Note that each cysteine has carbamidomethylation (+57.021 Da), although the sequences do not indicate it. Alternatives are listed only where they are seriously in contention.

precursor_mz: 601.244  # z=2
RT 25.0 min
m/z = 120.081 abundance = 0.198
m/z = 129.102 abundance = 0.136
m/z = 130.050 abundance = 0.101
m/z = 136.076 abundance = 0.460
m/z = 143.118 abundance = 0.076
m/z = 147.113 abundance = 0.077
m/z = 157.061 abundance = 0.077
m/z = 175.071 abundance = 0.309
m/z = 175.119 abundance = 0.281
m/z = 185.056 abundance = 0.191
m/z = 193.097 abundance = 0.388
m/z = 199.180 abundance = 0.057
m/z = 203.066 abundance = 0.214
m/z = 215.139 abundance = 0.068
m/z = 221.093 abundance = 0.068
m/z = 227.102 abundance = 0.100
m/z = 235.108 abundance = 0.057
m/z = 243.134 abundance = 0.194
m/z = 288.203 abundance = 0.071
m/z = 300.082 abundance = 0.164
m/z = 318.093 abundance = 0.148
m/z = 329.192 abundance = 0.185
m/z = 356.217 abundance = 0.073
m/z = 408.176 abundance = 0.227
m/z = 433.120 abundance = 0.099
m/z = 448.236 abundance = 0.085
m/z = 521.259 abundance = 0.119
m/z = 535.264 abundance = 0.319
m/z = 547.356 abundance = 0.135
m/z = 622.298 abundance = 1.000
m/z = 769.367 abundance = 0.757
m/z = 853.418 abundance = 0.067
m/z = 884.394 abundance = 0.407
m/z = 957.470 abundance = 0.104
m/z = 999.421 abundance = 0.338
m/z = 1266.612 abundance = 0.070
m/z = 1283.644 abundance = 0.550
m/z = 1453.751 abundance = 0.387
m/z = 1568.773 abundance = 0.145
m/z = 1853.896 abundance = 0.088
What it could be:
1) DSDDFSSCLR (0.99)
Modified residues: only the fixed ones
Calculated mass: 1200.4717 Da
Intensity explained: 54%
Bonds covered: 8 of 9
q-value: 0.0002
Species: Apis mellifera
Neutral mass: 1200.473 Da
Residues whose order the peaks leave open: D1-S2
What each peak is: 175.12: y1 +R | 288.20: y2 +L | 448.24: y3 +C | 535.26: y4 +S | 622.30: y5 +S | 769.37: y6 +F | 884.39: y7 +D | 999.42: y8 +D | 203.07: b2 +DS | 318.09: b3 +D | 433.12: b4 +D | 185.06: b2-H2O | 300.08: b3-H2O | 175.07: a2 | 235.11: internal FS | 120.08: F immonium

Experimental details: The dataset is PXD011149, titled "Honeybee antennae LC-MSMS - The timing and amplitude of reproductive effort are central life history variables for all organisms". The analysed material came from Apis mellifera. Digestion: trypsin. The peptides were measured on Q Exactive.